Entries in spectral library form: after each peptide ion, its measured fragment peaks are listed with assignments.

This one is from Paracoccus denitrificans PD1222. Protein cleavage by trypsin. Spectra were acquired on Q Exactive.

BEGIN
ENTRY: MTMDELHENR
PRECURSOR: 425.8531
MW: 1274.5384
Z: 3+
Mass|abundance|Annotation
101.07|12|
102.06|5|imm E
104.05|100|imm M
110.07|22|imm H
112.08|9|
112.09|4|imm R-17
113.07|4|
115.09|9|
120.08|12|
129.07|9|
129.10|21|
130.09|16|
136.08|25|
143.08|6|
143.12|27|
147.11|29|
157.10|38|
160.08|51|
171.11|10|
175.12|18|y1
181.10|10|
183.11|6|
205.10|48|a2
211.11|5|
213.03|4|
215.08|7|b2-18
219.08|4|internal MD-28
228.13|8|
233.10|16|b2
245.08|11|internal DE
246.18|12|
247.07|11|internal MD
249.16|21|
258.15|7|
272.07|8|
277.15|4|
278.14|17|y4^2
289.16|20|y2
299.17|7|
334.68|8|y5^2
348.12|10|internal TMD
359.27|4|
367.23|4|
376.12|11|internal MDE
390.19|8|y6-18^2
399.20|7|y6^2
418.21|23|y3
430.30|7|
439.22|11|
456.71|16|y7^2
460.25|10|
522.23|21|y8^2
529.37|5|
555.26|44|y4
572.76|10|y9^2
573.34|15|
575.28|5|
592.28|9|
623.34|7|
668.35|17|y5
720.36|4|
737.39|9|
797.39|12|y6
912.42|28|y7
END
Match confidence: 99%

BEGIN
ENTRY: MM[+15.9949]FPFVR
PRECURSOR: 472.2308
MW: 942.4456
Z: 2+
Mass|abundance|Annotation
70.07|21|imm P
72.08|28|imm V
74.06|12|
84.05|14|
84.08|3|
86.10|100|
88.04|3|
101.07|8|
102.06|3|
104.05|61|imm M
110.07|14|
112.08|3|
112.09|3|imm R-17
115.09|3|
117.04|3|
120.08|26|imm F
129.10|8|
136.08|19|
139.09|4|
142.07|2|
143.08|3|
157.13|7|
158.09|8|y1-17
159.09|4|
175.12|50|y1
185.13|4|
185.17|4|
187.07|5|
187.09|15|
191.08|3|
198.06|56|
199.07|3|
199.18|11|
203.09|10|
215.09|12|b2-64
217.13|4|internal FP-28
227.18|3|
245.13|5|internal FP
249.10|3|
257.16|3|y2-17
259.66|3|y4^2
262.06|4|
267.12|4|
271.18|19|
279.08|28|b2
303.18|2|
362.15|10|b3-64
373.14|3|
374.71|4|
421.26|3|y3
421.71|4|
426.15|4|b3
450.25|3|
455.30|7|
501.28|3|y4-17
518.31|56|y4
568.30|8|
577.20|3|
648.35|3|y5-17
665.38|53|y5
705.35|3|
748.41|8|y6-64
767.12|3|
812.42|3|y6
END
Match confidence: 95%
Not ruled out: M[+15.9949]MFPFVR (confidence 5%)

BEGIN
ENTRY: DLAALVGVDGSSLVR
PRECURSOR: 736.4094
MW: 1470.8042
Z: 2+
Mass|abundance|Annotation
102.06|6|
104.05|4|
110.07|8|
115.09|3|internal AA-28
120.08|22|
127.09|4|
129.10|11|
130.07|6|
136.08|10|
143.08|6|internal AA
147.11|7|
157.13|7|internal LA-28
159.09|3|
175.12|31|y1
177.10|21|
183.11|8|
183.15|4|
185.13|10|internal LA
185.17|13|internal LV-28
201.12|30|a2
205.10|14|
211.14|7|
213.16|9|internal LV
226.08|3|
229.12|38|b2
254.15|3|
256.17|17|internal LAA
272.17|4|
284.16|3|
299.12|19|
300.16|68|b3
326.17|6|
328.18|3|
345.23|3|
371.15|3|
371.19|69|b4
413.17|18|
416.26|3|
425.24|3|
439.26|7|
456.28|10|a5
470.26|8|
484.28|21|b5
526.25|3|
527.29|3|
544.32|8|
601.35|3|
618.36|34|y6
640.36|3|
644.35|6|
657.40|7|
701.37|27|
733.38|25|y7
772.43|10|
814.46|10|
832.46|13|y8
889.48|100|y9
929.49|24|
988.54|54|y10
1101.63|20|y11
1102.62|8|
1154.58|23|
1172.66|6|y12
1267.66|8|
END
Match confidence: 99%